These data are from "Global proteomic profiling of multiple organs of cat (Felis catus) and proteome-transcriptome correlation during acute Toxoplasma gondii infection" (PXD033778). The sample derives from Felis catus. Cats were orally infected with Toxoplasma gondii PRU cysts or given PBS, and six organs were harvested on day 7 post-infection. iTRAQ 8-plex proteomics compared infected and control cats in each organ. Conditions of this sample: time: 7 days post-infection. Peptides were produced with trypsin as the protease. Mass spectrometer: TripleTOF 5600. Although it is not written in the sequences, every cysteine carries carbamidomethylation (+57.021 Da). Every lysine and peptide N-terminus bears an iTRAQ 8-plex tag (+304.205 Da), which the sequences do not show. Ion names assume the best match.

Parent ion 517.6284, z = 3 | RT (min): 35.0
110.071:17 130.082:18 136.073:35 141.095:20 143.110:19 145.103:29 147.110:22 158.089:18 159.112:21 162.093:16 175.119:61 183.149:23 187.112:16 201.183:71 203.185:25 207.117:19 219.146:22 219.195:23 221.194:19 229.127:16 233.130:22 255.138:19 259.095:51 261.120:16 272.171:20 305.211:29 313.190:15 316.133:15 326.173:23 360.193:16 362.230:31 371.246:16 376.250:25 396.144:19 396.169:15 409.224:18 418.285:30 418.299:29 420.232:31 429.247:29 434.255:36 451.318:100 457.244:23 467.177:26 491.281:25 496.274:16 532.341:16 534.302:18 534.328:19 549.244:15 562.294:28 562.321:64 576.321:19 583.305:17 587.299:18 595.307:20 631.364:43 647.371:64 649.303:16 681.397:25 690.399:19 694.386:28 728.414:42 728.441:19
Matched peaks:
175.119	y1+
272.171	y2+
371.246	y3+
534.302	y4+
631.364	y5+
728.414	y6+
434.255	b1+
562.321	b2+
158.089	y1-NH3+
534.328	a2+
681.397	a3+
360.193	int. PYV
457.244	int. PPYV
136.073	immonium Y
305.211	cleaved tag
Candidates:
* EQFIPPYVPR via the M+1 peak, probability 0.90
PTMs: only the fixed ones | Formula: C67[13C]7H112N17[15N]O18 | Theoretical neutral mass: 1548.8607 Da | Explained intensity: 27% | Cleavages seen: 8 of 9 | Order not fixed by the main ion series: F3-I4
Likely interfering peptide: GIGDPLVSVYAR, charge 3, m/z 517.63; its peaks: y3+ 409.224, b3+ 532.341, b4+ 647.371, y6+ 694.386